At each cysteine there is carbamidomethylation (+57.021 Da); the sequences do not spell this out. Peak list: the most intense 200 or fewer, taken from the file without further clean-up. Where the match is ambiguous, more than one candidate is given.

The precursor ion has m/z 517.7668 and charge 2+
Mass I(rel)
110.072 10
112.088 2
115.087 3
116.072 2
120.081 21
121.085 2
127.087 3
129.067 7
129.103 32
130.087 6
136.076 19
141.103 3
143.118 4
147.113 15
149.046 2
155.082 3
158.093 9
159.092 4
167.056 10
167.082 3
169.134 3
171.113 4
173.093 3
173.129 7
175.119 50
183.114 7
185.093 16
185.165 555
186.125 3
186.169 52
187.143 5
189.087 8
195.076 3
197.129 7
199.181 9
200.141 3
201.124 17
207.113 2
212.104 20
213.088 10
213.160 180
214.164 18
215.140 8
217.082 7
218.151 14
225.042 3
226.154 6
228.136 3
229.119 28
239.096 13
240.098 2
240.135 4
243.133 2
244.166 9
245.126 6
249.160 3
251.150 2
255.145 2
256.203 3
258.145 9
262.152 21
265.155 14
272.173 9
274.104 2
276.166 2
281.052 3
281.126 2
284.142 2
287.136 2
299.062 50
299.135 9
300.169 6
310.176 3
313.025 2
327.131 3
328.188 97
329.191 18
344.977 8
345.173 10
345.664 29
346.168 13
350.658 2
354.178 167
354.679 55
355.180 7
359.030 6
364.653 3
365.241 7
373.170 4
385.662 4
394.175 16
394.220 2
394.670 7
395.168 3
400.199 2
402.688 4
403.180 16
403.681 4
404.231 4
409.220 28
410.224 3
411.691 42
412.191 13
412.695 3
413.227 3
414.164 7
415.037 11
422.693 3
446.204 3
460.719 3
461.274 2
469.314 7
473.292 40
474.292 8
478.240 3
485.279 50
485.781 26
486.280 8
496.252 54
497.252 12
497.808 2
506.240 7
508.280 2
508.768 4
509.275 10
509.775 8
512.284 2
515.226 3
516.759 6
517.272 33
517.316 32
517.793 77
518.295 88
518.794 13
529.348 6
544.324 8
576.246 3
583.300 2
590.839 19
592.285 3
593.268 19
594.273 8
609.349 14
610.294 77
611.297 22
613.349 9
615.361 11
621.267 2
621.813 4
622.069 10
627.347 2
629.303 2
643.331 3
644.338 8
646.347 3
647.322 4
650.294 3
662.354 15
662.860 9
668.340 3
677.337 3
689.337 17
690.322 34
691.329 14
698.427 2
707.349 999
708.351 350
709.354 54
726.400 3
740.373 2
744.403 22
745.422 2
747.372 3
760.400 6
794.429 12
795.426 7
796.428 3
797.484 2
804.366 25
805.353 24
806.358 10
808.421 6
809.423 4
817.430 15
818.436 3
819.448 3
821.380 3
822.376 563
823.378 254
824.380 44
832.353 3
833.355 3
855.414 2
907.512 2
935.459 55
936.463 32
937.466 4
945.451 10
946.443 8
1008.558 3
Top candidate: VIDPNSFSR (prob. 99%)
Modifications: none
Formula: C45H71N13O15
Share of listed intensity explained: 79%
Bonds covered: 8 of 8
Order not fixed by the main ion series: none
Peak labels:
mz,ion
112.088,R-NH3 immonium
120.081,F immonium
121.085,F immonium 13C
158.093,y1-NH3
175.119,y1
185.093,int DP-CO
185.165,a2
186.169,a2 13C
201.124,int ID-CO
212.104,int PN
213.088,int DP
213.160,b2
214.164,b2 13C
229.119,int ID
245.126,y2-NH3
262.152,y2
281.126,int PNS-H2O
299.135,int PNS
310.176,b3-H2O
327.131,int DPN
328.188,b3
329.191,b3 13C
345.173,y6-H2O 2+
345.664,y6-NH3 2+
346.168,y6-NH3 2+ 13C
354.178,y6 2+
354.679,y6 2+ 13C
355.180,y6 2+ 13C2
402.688,y7-H2O 2+
403.180,y7-NH3 2+
403.681,y7-NH3 2+ 13C
409.220,y3
410.224,y3 13C
411.691,y7 2+
412.191,y7 2+ 13C
412.695,y7 2+ 13C2
414.164,int DPNS
446.204,int PNSF
478.240,y4-H2O
496.252,y4
497.252,y4 13C
508.768,prec-H2O 2+
592.285,y5-H2O
593.268,y5-NH3
594.273,y5-NH3 13C
610.294,y5
611.297,y5 13C
689.337,y6-H2O
690.322,y6-NH3
691.329,y6-NH3 13C
707.349,y6
708.351,y6 13C
709.354,y6 13C2
804.366,y7-H2O
805.353,y7-NH3
806.358,y7-NH3 13C
822.376,y7
823.378,y7 13C
824.380,y7 13C2
935.459,y8
936.463,y8 13C
937.466,y8 13C2

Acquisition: Derived from Homo sapiens. Fragmentation by HCD.